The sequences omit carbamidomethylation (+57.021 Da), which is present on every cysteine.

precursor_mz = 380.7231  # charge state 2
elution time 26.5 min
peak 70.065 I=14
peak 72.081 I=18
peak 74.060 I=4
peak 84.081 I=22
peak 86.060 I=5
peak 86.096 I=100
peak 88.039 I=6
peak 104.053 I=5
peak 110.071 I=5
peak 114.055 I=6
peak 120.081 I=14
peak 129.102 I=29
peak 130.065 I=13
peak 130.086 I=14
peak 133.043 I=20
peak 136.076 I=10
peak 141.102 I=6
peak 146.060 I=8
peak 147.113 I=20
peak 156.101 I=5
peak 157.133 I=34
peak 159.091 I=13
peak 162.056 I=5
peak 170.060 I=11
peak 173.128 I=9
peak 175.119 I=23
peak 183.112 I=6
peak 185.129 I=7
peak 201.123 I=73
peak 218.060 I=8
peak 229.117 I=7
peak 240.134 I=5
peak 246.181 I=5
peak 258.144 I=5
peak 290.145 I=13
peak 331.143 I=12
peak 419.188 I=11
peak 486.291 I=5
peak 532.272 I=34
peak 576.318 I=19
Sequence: unassigned
Observed mass: 759.432 Da

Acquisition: Source organism: Homo sapiens. The sample: material: aortic valve leaflet; extract: 4 M guanidine hydrochloride extract (core matrisome), deglycosylated. enzyme=trypsin. The fragmentation method was HCD, and the measurements were made on Q Exactive HF.